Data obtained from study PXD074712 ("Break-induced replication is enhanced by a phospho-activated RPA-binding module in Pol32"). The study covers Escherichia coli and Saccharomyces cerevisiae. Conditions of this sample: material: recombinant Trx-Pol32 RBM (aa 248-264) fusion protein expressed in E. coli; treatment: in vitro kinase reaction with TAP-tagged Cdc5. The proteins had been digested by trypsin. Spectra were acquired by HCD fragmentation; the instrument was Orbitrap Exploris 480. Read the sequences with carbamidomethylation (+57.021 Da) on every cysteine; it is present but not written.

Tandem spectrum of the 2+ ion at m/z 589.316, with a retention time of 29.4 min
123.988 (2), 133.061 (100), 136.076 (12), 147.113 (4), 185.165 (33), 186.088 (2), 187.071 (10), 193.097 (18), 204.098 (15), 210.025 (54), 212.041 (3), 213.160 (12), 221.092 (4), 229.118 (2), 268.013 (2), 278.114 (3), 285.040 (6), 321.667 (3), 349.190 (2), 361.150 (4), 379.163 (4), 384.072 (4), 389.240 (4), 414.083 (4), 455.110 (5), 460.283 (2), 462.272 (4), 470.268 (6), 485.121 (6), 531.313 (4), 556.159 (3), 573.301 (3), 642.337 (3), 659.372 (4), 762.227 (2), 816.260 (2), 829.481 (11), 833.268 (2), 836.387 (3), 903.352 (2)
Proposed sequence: GYQGIQAALEK
How sure: 90%
Close rivals: none
Calculated mass: 1176.6139 Da
Share of listed intensity explained: 18%
From protein: NADH-quinone oxidoreductase subunit E (nuoE, P0AFD1)
Residues: 101-111
Organism: Escherichia coli
Measured neutral mass: 1176.617 Da
Termini: one end was not made by the enzyme
Residues the ladder does not order: G1-Y2, G4-I5, L9-E10
Assigned peaks: immonium Y (136.076) | y1 (147.113) | a2 (193.097) | b2 (221.092) | y3 (389.240) | y9-18^2 (470.268) | y5 (531.313) | y6 (659.372) | y8 (829.481)